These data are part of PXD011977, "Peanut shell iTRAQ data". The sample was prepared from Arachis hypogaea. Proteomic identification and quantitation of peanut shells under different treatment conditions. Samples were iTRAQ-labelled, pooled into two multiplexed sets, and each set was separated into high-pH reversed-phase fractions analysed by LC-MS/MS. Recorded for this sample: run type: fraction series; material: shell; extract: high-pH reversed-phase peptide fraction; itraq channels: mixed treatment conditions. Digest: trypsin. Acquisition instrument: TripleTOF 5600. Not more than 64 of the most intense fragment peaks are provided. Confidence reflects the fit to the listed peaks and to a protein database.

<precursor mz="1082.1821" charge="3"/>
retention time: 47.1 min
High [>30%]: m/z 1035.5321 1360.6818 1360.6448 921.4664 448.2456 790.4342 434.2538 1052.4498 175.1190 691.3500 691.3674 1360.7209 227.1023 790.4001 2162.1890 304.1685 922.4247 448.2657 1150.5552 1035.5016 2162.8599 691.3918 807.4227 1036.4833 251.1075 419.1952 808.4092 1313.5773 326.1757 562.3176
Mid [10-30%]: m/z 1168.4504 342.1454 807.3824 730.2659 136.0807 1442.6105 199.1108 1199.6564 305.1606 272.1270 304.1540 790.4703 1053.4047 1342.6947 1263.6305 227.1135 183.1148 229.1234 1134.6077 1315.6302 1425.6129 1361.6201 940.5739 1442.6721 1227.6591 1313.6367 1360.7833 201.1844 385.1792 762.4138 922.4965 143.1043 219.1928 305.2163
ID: [iTRAQ8plex]-EQEVMNNYEVQTDPEVLDMLDTATR, probability 90%
Mods: an iTRAQ 8-plex tag on the N-terminus
Calculated mass: 3243.5218 Da
Precursor mass error: +0.8 ppm
Order not fixed by the main ion series: N7-D13, E15-L17, D18-D21, T22-T24
Peak assignments: {"y12": 1360.6818, "b5": 921.4664, "y4": 448.2456, "b4": 790.4342, "b1": 434.2538, "y1": 175.1190, "b3": 691.3500, "y8": 922.4247, "b6": 1035.5016, "b2": 562.3176, "y11": 1263.6305}